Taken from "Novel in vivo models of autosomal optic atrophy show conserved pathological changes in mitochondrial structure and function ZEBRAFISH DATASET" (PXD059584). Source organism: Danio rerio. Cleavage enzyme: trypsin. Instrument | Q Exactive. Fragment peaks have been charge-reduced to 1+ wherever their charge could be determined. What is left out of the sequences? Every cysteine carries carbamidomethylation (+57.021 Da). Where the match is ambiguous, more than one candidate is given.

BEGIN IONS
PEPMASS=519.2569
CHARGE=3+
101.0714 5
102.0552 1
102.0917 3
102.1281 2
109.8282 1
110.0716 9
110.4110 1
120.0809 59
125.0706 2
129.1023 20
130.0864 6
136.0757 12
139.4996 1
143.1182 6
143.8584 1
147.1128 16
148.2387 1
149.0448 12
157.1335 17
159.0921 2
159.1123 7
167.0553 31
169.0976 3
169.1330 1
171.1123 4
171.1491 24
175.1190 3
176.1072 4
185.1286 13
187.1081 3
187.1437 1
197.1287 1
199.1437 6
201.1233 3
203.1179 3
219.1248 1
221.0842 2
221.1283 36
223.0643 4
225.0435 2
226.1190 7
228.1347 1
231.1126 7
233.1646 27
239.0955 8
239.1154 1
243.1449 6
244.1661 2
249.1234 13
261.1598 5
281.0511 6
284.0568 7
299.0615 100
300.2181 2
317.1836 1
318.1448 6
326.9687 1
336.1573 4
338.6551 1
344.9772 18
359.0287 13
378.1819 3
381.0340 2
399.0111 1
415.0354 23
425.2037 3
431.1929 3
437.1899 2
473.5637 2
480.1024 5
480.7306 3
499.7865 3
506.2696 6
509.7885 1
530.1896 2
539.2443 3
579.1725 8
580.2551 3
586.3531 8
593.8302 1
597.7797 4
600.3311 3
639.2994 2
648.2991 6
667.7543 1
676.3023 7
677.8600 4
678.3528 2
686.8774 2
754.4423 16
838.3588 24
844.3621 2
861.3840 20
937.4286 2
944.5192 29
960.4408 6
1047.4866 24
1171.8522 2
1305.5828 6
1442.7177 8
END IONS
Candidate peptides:
  IFTFSVGQHNYDK, probability 99%
Modifications: none | Formula: C72H102N18O21 | Calculated mass: 1554.7467 Da | Precursor mass error: +1.4 ppm | Explained intensity: 32% | Bond coverage: 9 of 12 | Source protein: Voltage-dependent calcium channel subunit alpha-2/delta-1a isoform X1 (cacna2d1a, A0A8M3ARM5) | Protein positions: 382-394 | Organism: Danio rerio | Order taken from the database: I1-F2, G7-Q8, Y11-D12
Assigned peaks:
147.1128 y1
425.2037 y3
539.2443 y4
676.3023 y5
338.6551 y5^2
861.3840 y7
431.1929 y7^2
960.4408 y8
480.7306 y8^2
1047.4866 y9
597.7797 y10^2
648.2991 y11^2
261.1598 b2
129.1023 y1-H2O
130.0864 y1-NH3
844.3621 y7-NH3
243.1449 b2-H2O
639.2994 b11-NH3^2
233.1646 a2
318.1448 TFS-H2O internal
336.1573 TFS internal
437.1899 GQHN internal
101.0714 imm. Q
110.0716 imm. H
120.0809 imm. F
136.0757 imm. Y